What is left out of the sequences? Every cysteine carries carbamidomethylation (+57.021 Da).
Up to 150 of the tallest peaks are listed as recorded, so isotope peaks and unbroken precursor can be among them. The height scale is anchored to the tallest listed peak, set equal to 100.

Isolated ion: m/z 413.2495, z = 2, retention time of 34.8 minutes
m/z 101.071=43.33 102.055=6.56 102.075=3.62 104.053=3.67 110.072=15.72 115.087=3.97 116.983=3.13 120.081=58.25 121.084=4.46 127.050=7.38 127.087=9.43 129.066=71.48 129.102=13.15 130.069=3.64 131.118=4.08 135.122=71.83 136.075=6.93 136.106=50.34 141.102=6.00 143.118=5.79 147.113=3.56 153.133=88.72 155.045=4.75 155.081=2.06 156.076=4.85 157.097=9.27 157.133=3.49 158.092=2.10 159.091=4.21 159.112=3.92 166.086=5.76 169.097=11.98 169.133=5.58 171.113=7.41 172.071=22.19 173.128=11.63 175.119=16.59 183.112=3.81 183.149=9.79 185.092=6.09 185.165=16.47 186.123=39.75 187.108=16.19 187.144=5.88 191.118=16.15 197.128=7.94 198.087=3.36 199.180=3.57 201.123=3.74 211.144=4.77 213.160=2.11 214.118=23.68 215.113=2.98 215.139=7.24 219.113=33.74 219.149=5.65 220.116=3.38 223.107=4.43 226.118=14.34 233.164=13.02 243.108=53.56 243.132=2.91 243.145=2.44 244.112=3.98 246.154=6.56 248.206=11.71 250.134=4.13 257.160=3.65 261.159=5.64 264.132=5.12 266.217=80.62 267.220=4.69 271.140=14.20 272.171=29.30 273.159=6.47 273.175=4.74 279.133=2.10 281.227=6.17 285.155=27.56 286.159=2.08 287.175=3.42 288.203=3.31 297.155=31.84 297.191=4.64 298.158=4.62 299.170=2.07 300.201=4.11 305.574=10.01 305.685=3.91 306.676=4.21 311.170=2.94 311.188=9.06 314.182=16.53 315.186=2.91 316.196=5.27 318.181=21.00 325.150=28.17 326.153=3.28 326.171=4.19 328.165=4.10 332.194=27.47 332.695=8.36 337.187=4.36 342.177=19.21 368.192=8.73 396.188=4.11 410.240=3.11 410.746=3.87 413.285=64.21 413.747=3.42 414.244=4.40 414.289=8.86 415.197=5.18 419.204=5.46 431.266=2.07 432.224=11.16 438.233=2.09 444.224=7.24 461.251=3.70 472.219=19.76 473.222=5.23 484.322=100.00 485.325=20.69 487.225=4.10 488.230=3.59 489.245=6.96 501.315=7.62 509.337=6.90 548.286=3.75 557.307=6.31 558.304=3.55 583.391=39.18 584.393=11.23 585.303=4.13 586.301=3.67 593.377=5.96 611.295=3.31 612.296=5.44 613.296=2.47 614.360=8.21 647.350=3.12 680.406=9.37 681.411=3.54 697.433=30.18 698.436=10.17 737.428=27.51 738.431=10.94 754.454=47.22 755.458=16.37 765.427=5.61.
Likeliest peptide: AGNVAFLK(+6) 99%
Modifications: a heavy SILAC label on K8
Formula: C32[13C]6H62N10O10
Error: -0.9 ppm
Share of listed intensity explained: 64%
Bond coverage: 6 of 7
Protein match: Lactotransferrin (Ltf, P08071)
Residues: 555-562
Protein's organism: Mus musculus
Precursor neutral mass: 824.484 Da
Residues whose order the peaks leave open: A5-F6
Matched peaks: y4 at 484.322, y1 at 153.133, y2 at 266.217, y1-H2O at 135.122, b2 at 129.066, immonium F at 120.081, b3 at 243.108, y1-NH3 at 136.106, y7 at 754.454, a2 at 101.071, internal NV-CO at 186.123, y5 at 583.391, internal AF at 219.113, y6 at 697.433, b4-NH3 at 325.150, internal NVA at 285.155, y7-NH3 at 737.428, internal AFL at 332.194, internal NV at 214.118, internal GN at 172.071, internal VAF at 318.181, y4 isotope at 485.325, b4 at 342.177, a4 at 314.182, y7 isotope at 755.458, internal AF-CO at 191.118, internal GNV at 271.140, internal FL-CO at 233.164, y2-H2O at 248.206, y5 isotope at 584.393, internal NVAF at 432.224, y7-NH3 isotope at 738.431, y6 isotope at 698.436, y6-NH3 at 680.406, internal VA at 171.113, internal VA-CO at 143.118, internal FL at 261.159, y2 isotope at 267.220, immonium F isotope at 121.084, b5-NH3 at 396.188, b3 isotope at 244.112, b2 isotope at 130.069, a2 isotope at 102.075, y6-NH3 isotope at 681.411, internal AF isotope at 220.116, b4-NH3 isotope at 326.153, a3 at 215.113, a4 isotope at 315.186, internal NVA isotope at 286.159, internal VAFL at 431.266

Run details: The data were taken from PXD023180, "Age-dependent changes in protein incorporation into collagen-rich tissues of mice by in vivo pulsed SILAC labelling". Organism: Mus musculus. The sample: treatment: pulsed SILAC heavy lysine diet. The proteins were cleaved with trypsin. Fragment ions were generated by HCD.